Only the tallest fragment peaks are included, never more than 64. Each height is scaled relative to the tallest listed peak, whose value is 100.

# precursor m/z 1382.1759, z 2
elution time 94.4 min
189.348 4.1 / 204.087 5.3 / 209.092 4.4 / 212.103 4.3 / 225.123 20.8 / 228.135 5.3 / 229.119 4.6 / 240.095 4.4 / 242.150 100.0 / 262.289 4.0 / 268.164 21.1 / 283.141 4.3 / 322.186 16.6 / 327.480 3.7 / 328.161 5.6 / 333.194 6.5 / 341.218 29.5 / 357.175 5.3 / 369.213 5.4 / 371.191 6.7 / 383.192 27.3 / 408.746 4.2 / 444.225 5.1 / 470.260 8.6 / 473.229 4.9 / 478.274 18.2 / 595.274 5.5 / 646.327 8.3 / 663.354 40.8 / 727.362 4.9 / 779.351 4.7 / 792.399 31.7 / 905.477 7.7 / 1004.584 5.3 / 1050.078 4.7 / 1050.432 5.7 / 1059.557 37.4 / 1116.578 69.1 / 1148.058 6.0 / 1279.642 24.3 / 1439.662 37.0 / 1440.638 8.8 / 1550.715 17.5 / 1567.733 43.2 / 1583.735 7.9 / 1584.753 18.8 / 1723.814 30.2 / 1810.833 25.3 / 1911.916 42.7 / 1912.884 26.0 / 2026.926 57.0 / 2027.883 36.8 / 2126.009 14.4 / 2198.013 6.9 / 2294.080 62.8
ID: LQVEPAVDTSGVQC(cam)YGPGIEGQGVFR [99%]
PTMs: carbamidomethylation on C14 | Calculated monoisotopic mass: 2762.3334 Da | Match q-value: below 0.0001 | Source protein: Filamin-A (FLNA, P21333) | Position in protein: 1247-1272 | Precursor neutral mass: 2762.337 Da | Residues the ladder does not order: L1-Q2, P5-A6, T9-S10, G11-V12, P17-G18, G21-Q22, G23-V24, F25-R26
Explained peaks:
212.103  internal-GPG
225.123  b2-NH3
228.135  internal-QV
229.119  internal-VE
242.150  b2
268.164  internal-PAV
322.186  y2
341.218  b3
357.175  internal-QVE
383.192  internal-PAVD
470.260  b4
478.274  y4
646.327  y6-NH3
663.354  y6
792.399  y7
905.477  y8
1059.557  y10
1116.578  y11
1279.642  y12
1439.662  y13
1550.715  y14-NH3
1567.733  y14
1723.814  y16
1911.916  y18
2026.926  y19
2126.009  y20
2294.080  y22

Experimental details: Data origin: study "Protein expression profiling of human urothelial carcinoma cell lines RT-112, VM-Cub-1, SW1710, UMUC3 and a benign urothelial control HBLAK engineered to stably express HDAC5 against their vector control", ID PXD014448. The biological source of the sample is Homo sapiens. Cells lysed in urea/thiourea/CHAPS buffer, proteins stacked in acrylamide gel, in-gel trypsin digestion; label-free LC-MS on Ultimate 3000 RSLC with 2 h gradient and Q Exactive Plus, data-dependent top10; MaxQuant LFQ. Conditions of this sample: strain: SW1710; material: cultured cells; genotype: HDAC5 overexpression (lentiviral); health: urothelial carcinoma; medium: DMEM GlutaMAX with 10% fetal calf serum. Digestion protease: trypsin. Fragmented using HCD.